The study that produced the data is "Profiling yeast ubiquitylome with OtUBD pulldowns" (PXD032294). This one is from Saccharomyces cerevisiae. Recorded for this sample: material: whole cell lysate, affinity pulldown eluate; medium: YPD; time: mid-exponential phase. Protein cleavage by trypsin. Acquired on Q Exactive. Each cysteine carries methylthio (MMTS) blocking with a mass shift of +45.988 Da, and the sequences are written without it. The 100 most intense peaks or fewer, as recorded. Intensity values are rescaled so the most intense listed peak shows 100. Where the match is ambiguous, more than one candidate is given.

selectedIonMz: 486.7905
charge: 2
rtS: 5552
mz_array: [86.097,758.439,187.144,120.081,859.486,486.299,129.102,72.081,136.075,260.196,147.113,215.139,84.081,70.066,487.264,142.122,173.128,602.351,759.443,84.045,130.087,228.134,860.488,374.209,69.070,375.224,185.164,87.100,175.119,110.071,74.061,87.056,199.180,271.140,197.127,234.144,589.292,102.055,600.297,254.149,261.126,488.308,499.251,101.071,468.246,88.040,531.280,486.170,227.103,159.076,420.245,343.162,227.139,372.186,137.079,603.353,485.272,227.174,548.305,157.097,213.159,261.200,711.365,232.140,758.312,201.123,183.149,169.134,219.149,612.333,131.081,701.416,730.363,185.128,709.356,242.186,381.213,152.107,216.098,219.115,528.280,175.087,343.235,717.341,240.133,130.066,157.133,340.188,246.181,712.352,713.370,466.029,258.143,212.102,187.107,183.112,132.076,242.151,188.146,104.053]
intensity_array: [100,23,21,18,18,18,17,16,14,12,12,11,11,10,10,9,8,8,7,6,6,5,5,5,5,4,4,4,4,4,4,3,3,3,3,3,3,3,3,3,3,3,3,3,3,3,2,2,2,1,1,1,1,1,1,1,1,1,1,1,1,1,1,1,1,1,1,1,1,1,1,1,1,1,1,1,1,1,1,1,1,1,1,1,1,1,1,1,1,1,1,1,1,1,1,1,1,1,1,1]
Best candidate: ITGVNLDLK (high, 99%)
Modified residues: none
Explained intensity: 63%
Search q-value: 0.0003
Taxon: Saccharomyces cerevisiae
Observed mass: 971.566 Da
Order not fixed by the main ion series: N5-L6
Peak identities:
L/I immonium: 86.097
y7: 758.439
a2: 187.144
y8: 859.486
y1-H2O: 129.102
V immonium: 72.081
y2: 260.196
y1: 147.113
b2: 215.139
K-NH3 immonium: 84.081
y5: 602.351
y7 M+1: 759.443
y1-NH3: 130.087
internal NL: 228.134
y8 M+1: 860.488
y3: 375.224
L/I immonium M+1: 87.100
T immonium: 74.061
N immonium: 87.056
internal GVN: 271.140
b2-H2O: 197.127
b3-H2O: 254.149
b5-NH3: 468.246
D immonium: 88.040
internal TG: 159.076
internal NLD: 343.162
internal TGVN: 372.186
y5 M+1: 603.353
internal GV: 157.097
y2 M+1: 261.200
internal TG-CO: 131.081
y6: 701.416
y2-H2O: 242.186
internal TGV-H2O: 240.133
internal TGV: 258.143
a2 M+1: 188.146